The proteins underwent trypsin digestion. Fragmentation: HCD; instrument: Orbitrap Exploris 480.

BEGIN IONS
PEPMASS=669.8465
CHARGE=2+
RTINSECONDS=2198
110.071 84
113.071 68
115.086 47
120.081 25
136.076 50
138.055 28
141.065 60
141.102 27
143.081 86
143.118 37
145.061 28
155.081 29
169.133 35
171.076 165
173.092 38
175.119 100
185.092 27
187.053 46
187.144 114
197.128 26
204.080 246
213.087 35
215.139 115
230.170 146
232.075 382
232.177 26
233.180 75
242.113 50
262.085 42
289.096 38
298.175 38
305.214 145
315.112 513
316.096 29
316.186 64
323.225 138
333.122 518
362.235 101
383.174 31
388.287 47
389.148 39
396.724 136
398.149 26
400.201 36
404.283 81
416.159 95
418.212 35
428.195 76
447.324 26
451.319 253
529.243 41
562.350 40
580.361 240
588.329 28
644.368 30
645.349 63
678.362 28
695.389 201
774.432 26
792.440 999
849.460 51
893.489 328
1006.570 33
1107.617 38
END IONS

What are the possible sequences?
* C[Carbamidomethyl]ATITPDEK[TMTpro] - 0.99

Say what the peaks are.
792.440 is y4, 333.122 is b3, 315.112 is b3-H2O, 232.075 is b2, 893.489 is y5, 451.319 is y1, 204.080 is a2, 580.361 is y2, 695.389 is y3, 305.214 is cleaved tag, 396.724 is y4^2, 215.139 is TI internal, 187.144 is TI-CO internal, 428.195 is b4-H2O, 316.186 is TIT internal, 529.243 is b5-H2O, 562.350 is y2-H2O, 298.175 is TIT-H2O internal, 173.092 is AT internal, 1107.617 is y7, 213.087 is PD internal, 1006.570 is y6, 155.081 is AT-H2O internal, 678.362 is y3-NH3, 185.092 is PD-CO internal, 774.432 is y4-H2O, 197.128 is TI-H2O internal

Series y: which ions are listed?
y1, y2, y3, y4, y5, y6 and y7.

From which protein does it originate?
Isocitrate dehydrogenase [NADP] cytoplasmic (IDH1, O75874), residues 73 to 81.

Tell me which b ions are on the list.
b2 and b3.